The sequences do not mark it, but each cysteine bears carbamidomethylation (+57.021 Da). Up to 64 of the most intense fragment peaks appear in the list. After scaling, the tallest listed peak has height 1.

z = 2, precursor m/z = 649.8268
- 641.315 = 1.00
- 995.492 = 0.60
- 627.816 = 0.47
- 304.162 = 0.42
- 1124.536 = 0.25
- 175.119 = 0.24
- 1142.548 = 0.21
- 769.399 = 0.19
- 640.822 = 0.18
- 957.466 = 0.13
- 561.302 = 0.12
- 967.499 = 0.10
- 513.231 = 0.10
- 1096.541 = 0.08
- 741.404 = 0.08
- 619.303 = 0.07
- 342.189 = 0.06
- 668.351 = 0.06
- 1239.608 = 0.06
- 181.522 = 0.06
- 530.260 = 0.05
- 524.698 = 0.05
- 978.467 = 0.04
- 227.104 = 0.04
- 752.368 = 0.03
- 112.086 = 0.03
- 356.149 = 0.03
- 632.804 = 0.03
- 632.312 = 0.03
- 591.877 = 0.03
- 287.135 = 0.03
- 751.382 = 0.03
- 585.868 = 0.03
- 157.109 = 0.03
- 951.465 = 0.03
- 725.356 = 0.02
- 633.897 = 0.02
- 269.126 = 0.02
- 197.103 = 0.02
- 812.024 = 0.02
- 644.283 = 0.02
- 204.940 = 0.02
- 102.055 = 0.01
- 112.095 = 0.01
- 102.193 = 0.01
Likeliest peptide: RGQPTQTPEER (0.99)
PTMs: none
Precursor mass error: +1.2 ppm
Explained intensity: 78%
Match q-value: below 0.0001
Peak identities: 102.055 Imm-E | 112.086 Imm-R-NH3 | 157.109 y1-H2O | 175.119 y1 | 197.103 b2-NH3 | 227.104 int PE | 287.135 y2-NH3 | 304.162 y2 | 342.189 b3 | 513.231 y4-NH3 | 530.260 y4 | 640.822 precursor-H2O++ | 641.315 precursor-NH3++ | 668.351 b6 | 741.404 a7 | 751.382 b7-H2O | 752.368 b7-NH3 | 769.399 b7 | 957.466 y8 | 967.499 a9 | 978.467 b9-NH3 | 995.492 b9 | 1096.541 a10 | 1124.536 b10 | 1142.548 y10

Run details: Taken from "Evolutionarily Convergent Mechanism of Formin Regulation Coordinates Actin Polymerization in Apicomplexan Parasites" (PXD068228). The sample derives from Toxoplasma gondii ME49. Bead-bound proteins boiled in reducing buffer, partly separated on 12% Bis-Tris gel, Coomassie-stained, excised, reduced, alkylated, trypsin-digested in gel; 2 h C18 nanoLC on Orbitrap Eclipse, data-dependent HCD MS2. Experimental condition: strain: ME49; extract: in-gel tryptic digest. The digestion used trypsin. Note that the instrument was Orbitrap Eclipse.